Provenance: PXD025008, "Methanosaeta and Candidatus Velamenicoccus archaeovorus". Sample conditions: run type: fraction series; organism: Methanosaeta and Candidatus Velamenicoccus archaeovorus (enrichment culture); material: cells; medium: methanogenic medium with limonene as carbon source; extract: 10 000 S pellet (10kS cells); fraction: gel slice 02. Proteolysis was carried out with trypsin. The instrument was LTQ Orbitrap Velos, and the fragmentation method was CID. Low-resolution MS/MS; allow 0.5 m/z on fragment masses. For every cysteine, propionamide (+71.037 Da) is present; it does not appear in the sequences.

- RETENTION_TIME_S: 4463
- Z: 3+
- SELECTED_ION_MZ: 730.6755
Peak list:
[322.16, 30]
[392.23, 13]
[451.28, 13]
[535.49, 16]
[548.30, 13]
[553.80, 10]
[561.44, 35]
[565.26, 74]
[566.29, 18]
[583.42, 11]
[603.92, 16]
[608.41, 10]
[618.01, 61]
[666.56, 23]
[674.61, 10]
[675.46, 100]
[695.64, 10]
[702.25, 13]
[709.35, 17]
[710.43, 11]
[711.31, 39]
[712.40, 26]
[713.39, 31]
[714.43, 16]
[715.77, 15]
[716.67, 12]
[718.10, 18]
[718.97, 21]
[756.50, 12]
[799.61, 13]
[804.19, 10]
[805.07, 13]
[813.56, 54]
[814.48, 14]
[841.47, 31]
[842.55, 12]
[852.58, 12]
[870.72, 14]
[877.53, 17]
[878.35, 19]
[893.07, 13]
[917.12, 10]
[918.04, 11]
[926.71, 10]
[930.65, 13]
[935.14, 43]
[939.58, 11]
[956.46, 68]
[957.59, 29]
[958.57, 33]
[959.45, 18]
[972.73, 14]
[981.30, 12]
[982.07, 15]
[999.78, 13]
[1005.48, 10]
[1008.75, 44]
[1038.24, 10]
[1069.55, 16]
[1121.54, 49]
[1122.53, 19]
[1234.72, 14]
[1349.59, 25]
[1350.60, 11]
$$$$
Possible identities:
#1 DLQDYHSVYIDLYNEFR | near certain, 99%
Mods: none | Formula: C100H140N24O32 | Precursor error: -0.9 ppm | Explained intensity: 64% | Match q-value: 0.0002 | Precursor neutral mass: 2189.005 Da
Fragment annotation: 322.16 -> y2; 451.28 -> y3; 535.49 -> y8(2+); 548.30 -> y4-NH3; 561.44 -> b9(2+); 565.26 -> y4; 566.29 -> y4 isotope; 618.01 -> b10(2+); 666.56 -> y10(2+) or b11-H2O(2+); 675.46 -> b11(2+); 711.31 -> y5-NH3; 813.56 -> b13(2+); 841.47 -> y6; 842.55 -> y6 isotope; 870.72 -> b14(2+); 935.14 -> b15(2+); 956.46 -> y7; 957.59 -> y7 isotope; 958.57 -> b8; 959.45 -> b8 isotope; 1008.75 -> b16(2+); 1038.24 -> y16(2+); 1069.55 -> y8; 1121.54 -> b9; 1122.53 -> b9 isotope; 1234.72 -> b10; 1349.59 -> b11; 1350.60 -> b11 isotope